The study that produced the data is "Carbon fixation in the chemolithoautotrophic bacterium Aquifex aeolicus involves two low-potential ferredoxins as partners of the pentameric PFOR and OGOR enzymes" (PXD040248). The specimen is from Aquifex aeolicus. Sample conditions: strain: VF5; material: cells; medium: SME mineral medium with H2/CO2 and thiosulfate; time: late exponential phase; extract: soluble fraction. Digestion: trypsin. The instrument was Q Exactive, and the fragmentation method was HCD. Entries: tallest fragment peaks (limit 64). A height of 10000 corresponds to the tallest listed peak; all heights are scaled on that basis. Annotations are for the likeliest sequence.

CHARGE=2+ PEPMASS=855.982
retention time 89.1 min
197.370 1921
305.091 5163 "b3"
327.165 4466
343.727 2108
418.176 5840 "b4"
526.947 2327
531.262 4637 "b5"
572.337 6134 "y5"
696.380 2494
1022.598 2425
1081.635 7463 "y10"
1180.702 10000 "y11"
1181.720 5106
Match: GSC(cam)LIVNLPGKPQSIK
Confidence: highly likely
Mods: carbamidomethylation on C3
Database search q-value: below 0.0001
Taxon: Aquifex aeolicus
Observed mass: 1709.949 Da
Order not fixed by the main ion series: G1-C3, N7-K11, P12-K16